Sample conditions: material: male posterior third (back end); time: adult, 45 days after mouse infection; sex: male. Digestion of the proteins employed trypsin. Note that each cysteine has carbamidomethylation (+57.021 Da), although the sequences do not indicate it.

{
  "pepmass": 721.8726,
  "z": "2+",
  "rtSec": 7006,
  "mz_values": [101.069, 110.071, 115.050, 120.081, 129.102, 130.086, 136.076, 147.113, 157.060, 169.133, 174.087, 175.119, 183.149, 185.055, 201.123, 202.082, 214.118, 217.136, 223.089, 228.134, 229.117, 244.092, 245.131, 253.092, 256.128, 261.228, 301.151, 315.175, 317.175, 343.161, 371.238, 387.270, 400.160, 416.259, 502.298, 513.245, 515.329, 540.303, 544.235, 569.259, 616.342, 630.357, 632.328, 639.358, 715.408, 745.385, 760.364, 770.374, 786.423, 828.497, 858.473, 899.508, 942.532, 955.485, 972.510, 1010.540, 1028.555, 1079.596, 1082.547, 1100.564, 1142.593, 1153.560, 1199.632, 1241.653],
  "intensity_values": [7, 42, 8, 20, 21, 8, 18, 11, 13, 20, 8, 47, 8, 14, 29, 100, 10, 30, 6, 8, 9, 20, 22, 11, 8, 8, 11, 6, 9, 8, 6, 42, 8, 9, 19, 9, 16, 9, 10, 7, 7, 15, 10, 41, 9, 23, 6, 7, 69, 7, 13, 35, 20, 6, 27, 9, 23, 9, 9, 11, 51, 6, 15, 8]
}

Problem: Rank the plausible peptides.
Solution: SNVNEIFHDLVR
Probability correct: 99%
Other contenders: nothing close

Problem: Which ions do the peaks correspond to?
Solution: 175.119 = y1 | 387.270 = y3 | 502.298 = y4 | 639.358 = y5 | 786.423 = y6 | 899.508 = y7 | 1028.555 = y8 | 1142.593 = y9 | 1241.653 = y10 | 202.082 = b2 | 301.151 = b3 | 544.235 = b5 | 1010.540 = y8-H2O | 185.055 = b2-NH3 | 174.087 = a2 | 201.123 = int DL-CO | 214.118 = int NV | 229.117 = int DL | 244.092 = int NE | 253.092 = int HD | 343.161 = int VNE | 400.160 = int FHD | 513.245 = int IFHD | 110.071 = immonium H | 120.081 = immonium F